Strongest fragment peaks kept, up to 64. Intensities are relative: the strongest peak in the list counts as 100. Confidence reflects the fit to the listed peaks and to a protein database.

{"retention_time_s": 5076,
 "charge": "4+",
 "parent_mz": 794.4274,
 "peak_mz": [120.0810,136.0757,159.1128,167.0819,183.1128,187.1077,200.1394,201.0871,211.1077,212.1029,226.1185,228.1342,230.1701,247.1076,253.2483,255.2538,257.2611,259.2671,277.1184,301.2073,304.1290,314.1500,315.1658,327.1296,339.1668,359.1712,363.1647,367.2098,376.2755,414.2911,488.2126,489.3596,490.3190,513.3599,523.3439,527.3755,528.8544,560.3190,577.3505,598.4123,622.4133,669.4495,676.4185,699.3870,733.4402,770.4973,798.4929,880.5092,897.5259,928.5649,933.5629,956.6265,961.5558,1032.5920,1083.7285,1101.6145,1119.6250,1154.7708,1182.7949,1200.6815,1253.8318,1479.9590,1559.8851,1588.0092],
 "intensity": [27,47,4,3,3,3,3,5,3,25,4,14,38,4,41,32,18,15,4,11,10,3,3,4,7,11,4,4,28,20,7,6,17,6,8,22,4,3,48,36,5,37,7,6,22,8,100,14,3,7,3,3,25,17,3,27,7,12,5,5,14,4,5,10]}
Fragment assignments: 376.28 is y1 | 490.32 is y2 | 577.35 is y3 | 676.42 is y4 | 733.44 is y5 | 880.51 is y6 | 301.21 is b1 | 414.29 is b2 | 527.38 is b3 | 598.41 is b4 | 669.45 is b5 | 798.49 is b6 | 961.56 is b7 | 1032.59 is b8 | 1119.63 is b9 | 560.32 is y3-NH3 | 1101.61 is b9-H2O | 1200.68 is b10-H2O | 770.50 is a6 | 933.56 is a7 | 159.11 is int. SV-CO | 187.11 is int. SV | 200.14 is int. VQ-CO | 201.09 is int. AE | 212.10 is int. PN | 228.13 is int. VQ | 277.12 is int. FE | 315.17 is int. SVQ | 359.17 is int. PNF | 363.16 is int. QYA | 488.21 is int. PNFE | 120.08 is Imm-F | 136.08 is Imm-Y | 230.17 is intact tag
Best candidate: [TMT6plex]-ALIAAEYASVQVQYAPNFEFGVSNK[TMT6plex] (almost certain, 99%)
Modified residues: a TMT 6/10/11-plex tag on the N-terminus and a TMT 6/10/11-plex tag on K25; Molecular formula: C141[13C]8H226N32[15N]2O42; Monoisotopic mass: 3173.6803 Da; Backbone bonds with an ion: 15 of 24; From protein: Elongation factor 1-gamma (KIW84_040009, A0A9D4X517); Residues: 17-41; Neutral mass: 3173.680 Da; Order not shown by the fragments: V10-E19

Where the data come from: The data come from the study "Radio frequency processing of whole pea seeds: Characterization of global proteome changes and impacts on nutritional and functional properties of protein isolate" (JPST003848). The sample analysed here came from Lathyrus oleraceus subsp. oleraceus. Digestion: trypsin. The mass spectrometer used for acquisition was Q Exactive.